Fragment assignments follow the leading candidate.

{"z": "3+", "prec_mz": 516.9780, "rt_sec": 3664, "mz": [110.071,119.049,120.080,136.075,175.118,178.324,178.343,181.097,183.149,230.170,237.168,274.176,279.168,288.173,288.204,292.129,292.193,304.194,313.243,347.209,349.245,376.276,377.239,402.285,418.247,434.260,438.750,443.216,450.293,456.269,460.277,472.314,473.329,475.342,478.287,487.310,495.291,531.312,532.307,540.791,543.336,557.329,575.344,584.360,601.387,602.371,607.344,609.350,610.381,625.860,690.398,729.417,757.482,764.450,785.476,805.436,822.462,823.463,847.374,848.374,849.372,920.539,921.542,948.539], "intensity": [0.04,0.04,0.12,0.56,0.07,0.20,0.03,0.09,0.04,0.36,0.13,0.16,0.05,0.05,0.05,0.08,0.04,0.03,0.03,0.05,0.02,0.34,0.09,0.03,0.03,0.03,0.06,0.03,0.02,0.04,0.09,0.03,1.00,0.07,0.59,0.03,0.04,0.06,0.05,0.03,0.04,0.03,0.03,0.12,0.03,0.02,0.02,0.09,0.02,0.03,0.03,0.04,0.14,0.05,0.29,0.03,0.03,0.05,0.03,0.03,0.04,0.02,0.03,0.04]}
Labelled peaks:
ion	m/z
y1	376.28
y2	473.33
y2^2	237.17
y3	601.39
y4	764.45
b1	377.24
b2	478.29
b3	575.34
b5	785.48
b6	948.54
y3-17	584.36
b2-18	460.28
b3-18	557.33
a1	349.25
a2	450.29
a5	757.48
a6	920.54
internal YQ	292.13
imm F	120.08
imm Y	136.08
intact tag	230.17
a6 M+1	921.54
Proposed sequence: (tmt)-FTPPIYQPK(tmt)
Estimated confidence: 0.99
Modifications: a TMT 6/10/11-plex tag on the N-terminus and a TMT 6/10/11-plex tag on K9; Formula: C70[13C]8H119N13[15N]2O17; Mass error: +0.3 ppm; Matched intensity: 68%; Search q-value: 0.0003; Species: Homo sapiens; Measured neutral mass: 1547.912 Da

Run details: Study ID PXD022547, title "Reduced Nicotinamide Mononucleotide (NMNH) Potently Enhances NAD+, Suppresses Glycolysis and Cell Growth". This one is from Homo sapiens. Sample details: material: cultured cells. Digestion enzyme: trypsin. Tandem mass spectra were obtained on Orbitrap Fusion Lumos by means of HCD fragmentation.